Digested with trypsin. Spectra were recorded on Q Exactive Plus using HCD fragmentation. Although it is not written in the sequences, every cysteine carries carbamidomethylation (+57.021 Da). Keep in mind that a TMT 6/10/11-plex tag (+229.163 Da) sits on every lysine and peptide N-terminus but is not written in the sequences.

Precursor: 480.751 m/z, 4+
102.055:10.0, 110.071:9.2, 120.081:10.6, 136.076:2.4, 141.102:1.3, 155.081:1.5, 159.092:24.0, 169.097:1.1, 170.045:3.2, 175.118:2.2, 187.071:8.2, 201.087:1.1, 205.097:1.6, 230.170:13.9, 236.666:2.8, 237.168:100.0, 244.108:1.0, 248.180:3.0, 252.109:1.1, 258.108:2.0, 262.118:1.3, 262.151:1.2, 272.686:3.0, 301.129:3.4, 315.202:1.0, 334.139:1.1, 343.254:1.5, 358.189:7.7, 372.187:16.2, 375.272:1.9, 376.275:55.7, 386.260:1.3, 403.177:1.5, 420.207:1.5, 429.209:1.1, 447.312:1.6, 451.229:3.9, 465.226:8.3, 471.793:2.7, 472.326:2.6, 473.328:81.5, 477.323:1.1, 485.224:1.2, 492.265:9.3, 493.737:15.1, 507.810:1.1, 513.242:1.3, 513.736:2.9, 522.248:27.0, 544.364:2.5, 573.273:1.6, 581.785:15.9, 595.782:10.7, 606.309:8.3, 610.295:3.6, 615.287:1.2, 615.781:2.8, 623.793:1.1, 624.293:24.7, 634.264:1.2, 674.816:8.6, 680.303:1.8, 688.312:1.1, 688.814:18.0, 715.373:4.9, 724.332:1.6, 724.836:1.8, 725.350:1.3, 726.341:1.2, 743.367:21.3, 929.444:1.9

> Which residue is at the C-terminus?
Lysine, symbol K.

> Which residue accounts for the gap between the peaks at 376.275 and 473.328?
Difference 97.053, in line with proline (P) (residue mass 97.053).

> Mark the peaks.
376.28 is y1 +K, 473.33 is y2 +P, 237.17 is y2++, 544.36 is y3 +A, 272.69 is y3++, 492.27 is b2 +FD, 606.31 is b3 +N, 743.37 is b4 +H, 372.19 is b4++, 929.44 is b5 +W, 465.23 is b5++, 493.74 is b6++ +G, 522.25 is b7++ +G, 595.78 is b8++ +F, 624.29 is b9++ +G, 688.81 is b10++ +E, 724.33 is b11++ +A, 725.35 is b4-H2O, 726.34 is b4-NH3, 485.22 is b6-NH3++, 513.24 is b7-H2O++, 513.74 is b7-NH3++, 615.29 is b9-H2O++, 615.78 is b9-NH3++, 680.30 is b10-NH3++, 715.37 is a4, 141.10 is int. AP-CO, 169.10 is int. AP, 187.07 is int. GE, 201.09 is int. EA, 205.10 is int. GF, 244.11 is int. WG, 252.11 is int. NH, 258.11 is int. GEA, 262.12 is int. GGF, 301.13 is int. WGG, 334.14 is int. FGE, 102.06 is imm E, 110.07 is imm H, 120.08 is imm F, 159.09 is imm W, 230.17 is whole tag, 724.84 is b11++ 13C

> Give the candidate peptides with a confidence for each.
FDNHWGGFGEAPK
Reliability: high

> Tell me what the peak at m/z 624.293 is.
m/z 624.293 is identified as b9++, representing the first 9 residues (FDNHWGGFG), charge 2+.

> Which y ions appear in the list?
y1, y2 and y3.

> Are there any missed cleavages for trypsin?
No.